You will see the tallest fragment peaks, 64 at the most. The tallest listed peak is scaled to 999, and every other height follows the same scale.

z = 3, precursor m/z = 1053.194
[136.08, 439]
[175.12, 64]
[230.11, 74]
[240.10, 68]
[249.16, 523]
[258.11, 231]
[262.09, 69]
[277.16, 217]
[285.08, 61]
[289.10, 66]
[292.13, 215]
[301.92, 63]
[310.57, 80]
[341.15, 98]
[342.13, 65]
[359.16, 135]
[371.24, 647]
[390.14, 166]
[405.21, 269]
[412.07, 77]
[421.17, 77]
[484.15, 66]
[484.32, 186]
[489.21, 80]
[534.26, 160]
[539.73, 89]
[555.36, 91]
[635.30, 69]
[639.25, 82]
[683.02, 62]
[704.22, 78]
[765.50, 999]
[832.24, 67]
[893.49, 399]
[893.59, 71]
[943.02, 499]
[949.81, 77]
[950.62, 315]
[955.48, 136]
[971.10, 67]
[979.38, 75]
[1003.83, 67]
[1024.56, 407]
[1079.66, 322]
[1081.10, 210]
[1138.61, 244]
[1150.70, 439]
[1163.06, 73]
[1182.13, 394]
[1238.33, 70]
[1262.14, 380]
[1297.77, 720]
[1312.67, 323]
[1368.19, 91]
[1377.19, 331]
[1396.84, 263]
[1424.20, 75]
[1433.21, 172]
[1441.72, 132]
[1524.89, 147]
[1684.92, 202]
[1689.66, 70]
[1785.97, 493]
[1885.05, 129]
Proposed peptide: LYQETC[Carbamidomethyl]SDLYVTC[Carbamidomethyl]QVFAEGKPLALPVR (0.99)
Molecular formula: C141H221N35O43S2 | Calculated mass: 3156.5624 Da | Bond coverage: 23 of 26 | Protein: Phosphatidylinositol 3-kinase catalytic subunit type 3 (PIK3C3, Q8NEB9) | Protein positions: 49-75 | Neutral mass: 3156.560 Da | Termini: one end was not made by the enzyme
Interpreted peaks: y1 at 175.12, y3 at 371.24, y4 at 484.32, y5 at 555.36, y7 at 765.50, y8 at 893.59, y9 at 950.62, y10 at 1079.66, y11 at 1150.70, y12 at 1297.77, y13 at 1396.84, y14 at 1524.89, y15 at 1684.92, y16 at 1785.97, y16^2 at 893.49, y17 at 1885.05, y17^2 at 943.02, y18^2 at 1024.56, y19^2 at 1081.10, y20^2 at 1138.61, y21^2 at 1182.13, y22^2 at 1262.14, y23^2 at 1312.67, y24^2 at 1377.19, b2 at 277.16, b3 at 405.21, b4 at 534.26, b5 at 635.30, y24-H2O^2 at 1368.19, b8-H2O at 979.38, a2 at 249.16, int(QE-CO) at 230.11, int(QE-H2O) at 240.10, int(QE) at 258.11, int(TC[Carbamidomethyl]) at 262.09, int(C[Carbamidomethyl]Q) at 289.10, int(YQ) at 292.13, int(QET-H2O) at 341.15, int(QET) at 359.16, int(TC[Carbamidomethyl]Q) at 390.14, int(YQE) at 421.17, int(VTC[Carbamidomethyl]Q) at 489.21, Y immonium at 136.08

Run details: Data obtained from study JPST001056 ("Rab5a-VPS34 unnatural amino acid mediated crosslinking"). The sample originates from Homo sapiens. Recorded for this sample: material: SDS-PAGE gel band of crosslinked product (~126 kDa); treatment: crosslinking with Rab5a(Q79L)-GTP carrying BrCO6K at position 84; crosslinking partner: VPS34 alone. Proteolytic enzyme: trypsin. Instrument for these spectra: Orbitrap Fusion Lumos.